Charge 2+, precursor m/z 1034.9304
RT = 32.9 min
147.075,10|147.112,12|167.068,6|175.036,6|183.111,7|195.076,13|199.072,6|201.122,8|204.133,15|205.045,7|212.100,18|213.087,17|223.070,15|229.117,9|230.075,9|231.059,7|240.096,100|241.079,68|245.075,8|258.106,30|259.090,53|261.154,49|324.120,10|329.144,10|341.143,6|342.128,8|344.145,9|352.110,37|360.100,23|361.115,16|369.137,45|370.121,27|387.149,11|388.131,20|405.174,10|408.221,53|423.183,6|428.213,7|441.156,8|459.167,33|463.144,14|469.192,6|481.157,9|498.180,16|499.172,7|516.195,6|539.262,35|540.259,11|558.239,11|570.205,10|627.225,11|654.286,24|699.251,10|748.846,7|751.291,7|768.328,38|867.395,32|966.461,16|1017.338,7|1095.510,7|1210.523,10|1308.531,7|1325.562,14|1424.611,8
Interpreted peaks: 147.112: y1 +K, 204.133: y2 +G, 261.154: y3 +G, 408.221: y4 +F, 539.262: y5 +M, 654.286: y6 +D, 768.328: y7 +N, 867.395: y8 +V, 966.461: y9 +V, 1095.510: y10 +E, 1210.523: y11 +D, 1325.562: y12 +D, 1424.611: y13 +V, 258.106: b2 +EQ, 387.149: b3 +E, 516.195: b4 +E, 751.291: y7-17, 1308.531: y12-17, 240.096: b2-18, 241.079: b2-17, 369.137: b3-18, 370.121: b3-17, 498.180: b4-18, 499.172: b4-17, 627.225: b5-18, 201.122: internal EV-28, 229.117: internal EV, 230.075: internal ND, 231.059: internal DD, 245.075: internal DE, 259.090: internal EE, 329.144: internal VND, 344.145: internal EVD, 360.100: internal DDE, 361.115: internal NDM, 388.131: internal EEE, 428.213: internal VVND, 459.167: internal EVDD
Peptide candidates:
  EQEEEVDDEVVNDMFGGK (prob. 99%)
Modifications: none
Molecular formula: C85H129N21O37S
Intensity explained: 76%
Bonds covered: 16 of 17
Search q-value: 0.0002
Species: Saccharomyces cerevisiae
Measured neutral mass: 2067.846 Da
Order taken from the database: E1-Q2

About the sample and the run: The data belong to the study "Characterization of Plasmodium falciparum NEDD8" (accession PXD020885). The sample was prepared from Saccharomyces cerevisiae. Recorded for this sample: strain: BY4741; material: anti-HA immunoprecipitate of cell lysate; genotype: rub1 deletion expressing HA-tagged P. falciparum NEDD8; treatment: anti-HA immunoprecipitation; medium: YPD; extract: in-gel tryptic digest. Enzyme used for proteolysis: trypsin. The mass spectrometer used was Q Exactive HF, with HCD as the fragmentation method.